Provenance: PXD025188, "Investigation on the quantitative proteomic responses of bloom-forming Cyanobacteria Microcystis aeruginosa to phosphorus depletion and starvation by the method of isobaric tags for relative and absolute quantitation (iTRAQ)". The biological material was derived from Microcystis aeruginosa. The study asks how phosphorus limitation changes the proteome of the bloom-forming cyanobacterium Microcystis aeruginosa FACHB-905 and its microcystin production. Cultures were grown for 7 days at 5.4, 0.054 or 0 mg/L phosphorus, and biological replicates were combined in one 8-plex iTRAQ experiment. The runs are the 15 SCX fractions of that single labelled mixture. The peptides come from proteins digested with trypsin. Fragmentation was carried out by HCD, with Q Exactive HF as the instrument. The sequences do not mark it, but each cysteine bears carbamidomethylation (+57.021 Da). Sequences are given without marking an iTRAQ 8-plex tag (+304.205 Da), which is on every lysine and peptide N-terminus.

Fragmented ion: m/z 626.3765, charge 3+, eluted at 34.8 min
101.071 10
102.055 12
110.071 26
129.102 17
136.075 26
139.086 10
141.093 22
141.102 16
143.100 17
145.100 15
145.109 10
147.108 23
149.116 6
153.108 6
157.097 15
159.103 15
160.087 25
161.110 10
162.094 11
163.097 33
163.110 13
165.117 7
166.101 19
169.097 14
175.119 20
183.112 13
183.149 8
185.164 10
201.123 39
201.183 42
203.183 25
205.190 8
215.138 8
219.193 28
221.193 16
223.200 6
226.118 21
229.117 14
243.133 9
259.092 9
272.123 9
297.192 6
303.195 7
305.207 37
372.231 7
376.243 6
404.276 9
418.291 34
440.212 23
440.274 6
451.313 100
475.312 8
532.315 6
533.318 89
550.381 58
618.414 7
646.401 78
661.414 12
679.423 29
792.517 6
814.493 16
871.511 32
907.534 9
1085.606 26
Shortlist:
* LDLPAGVDIEVK (0.99)
Modified residues: only the fixed ones; Molecular formula: C71[13C]14H145N19[15N]2O25; Matched intensity: 47%; Bond coverage: 10 of 11; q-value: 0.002; Protein: Small ribosomal subunit protein uS10 (rpsJ, B0JSD9); Residues: 93-104; Precursor neutral mass: 1876.108 Da; Residues whose order the peaks leave open: P4-A5
Peak annotations: 451.313 = y1; 550.381 = y2; 679.423 = y3; 907.534 = y5; 532.315 = y7(2+); 418.291 = b1; 533.318 = b2; 646.401 = b3; 814.493 = b5; 871.511 = b6; 1085.606 = b8; 661.414 = y3-H2O; 618.414 = a3; 226.118 = internal PAG; 272.123 = internal GVD; 440.212 = internal PAGVD; 102.055 = Imm-E; 305.207 = cleaved tag